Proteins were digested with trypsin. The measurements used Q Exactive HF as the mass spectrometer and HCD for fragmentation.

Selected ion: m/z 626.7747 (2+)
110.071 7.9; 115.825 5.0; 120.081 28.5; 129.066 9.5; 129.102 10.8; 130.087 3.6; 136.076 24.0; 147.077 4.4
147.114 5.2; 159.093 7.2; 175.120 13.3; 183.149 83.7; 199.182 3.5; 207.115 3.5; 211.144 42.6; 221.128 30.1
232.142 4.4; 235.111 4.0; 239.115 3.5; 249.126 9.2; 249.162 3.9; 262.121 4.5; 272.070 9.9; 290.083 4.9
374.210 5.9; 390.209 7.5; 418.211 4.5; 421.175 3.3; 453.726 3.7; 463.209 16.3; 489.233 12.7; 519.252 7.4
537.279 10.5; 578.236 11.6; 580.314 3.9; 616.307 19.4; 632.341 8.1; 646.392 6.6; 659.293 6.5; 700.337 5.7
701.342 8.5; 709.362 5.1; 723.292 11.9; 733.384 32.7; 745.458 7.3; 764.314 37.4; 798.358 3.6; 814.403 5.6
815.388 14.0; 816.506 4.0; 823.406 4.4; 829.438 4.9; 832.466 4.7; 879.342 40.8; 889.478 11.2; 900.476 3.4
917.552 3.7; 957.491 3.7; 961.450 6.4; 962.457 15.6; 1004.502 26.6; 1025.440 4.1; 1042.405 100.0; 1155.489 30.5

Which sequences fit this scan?
* PLYDWDQC(+57.02)R (0.99)

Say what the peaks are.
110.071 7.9 [unknown]; 115.825 5.0 [unknown]; 120.081 28.5 [unknown]; 129.066 9.5 [unknown]; 129.102 10.8 [unknown]; 130.087 3.6 [unknown]; 136.076 24.0 [imm Y]; 147.077 4.4 [unknown]
147.114 5.2 [unknown]; 159.093 7.2 [imm W]; 175.120 13.3 [y1]; 183.149 83.7 [a2]; 199.182 3.5 [unknown]; 207.115 3.5 [unknown]; 211.144 42.6 [b2]; 221.128 30.1 [unknown]
232.142 4.4 [unknown]; 235.111 4.0 [unknown]; 239.115 3.5 [unknown]; 249.126 9.2 [unknown]; 249.162 3.9 [unknown]; 262.121 4.5 [unknown]; 272.070 9.9 [unknown]; 290.083 4.9 [unknown]
374.210 5.9 [b3]; 390.209 7.5 [unknown]; 418.211 4.5 [unknown]; 421.175 3.3 [unknown]; 453.726 3.7 [unknown]; 463.209 16.3 [y3]; 489.233 12.7 [b4]; 519.252 7.4 [unknown]
537.279 10.5 [unknown]; 578.236 11.6 [y4]; 580.314 3.9 [unknown]; 616.307 19.4 [unknown]; 632.341 8.1 [unknown]; 646.392 6.6 [unknown]; 659.293 6.5 [unknown]; 700.337 5.7 [unknown]
701.342 8.5 [unknown]; 709.362 5.1 [unknown]; 723.292 11.9 [unknown]; 733.384 32.7 [unknown]; 745.458 7.3 [unknown]; 764.314 37.4 [y5]; 798.358 3.6 [unknown]; 814.403 5.6 [unknown]
815.388 14.0 [unknown]; 816.506 4.0 [unknown]; 823.406 4.4 [unknown]; 829.438 4.9 [unknown]; 832.466 4.7 [unknown]; 879.342 40.8 [y6]; 889.478 11.2 [unknown]; 900.476 3.4 [unknown]
917.552 3.7 [unknown]; 957.491 3.7 [unknown]; 961.450 6.4 [unknown]; 962.457 15.6 [unknown]; 1004.502 26.6 [unknown]; 1025.440 4.1 [unknown]; 1042.405 100.0 [y7]; 1155.489 30.5 [y8]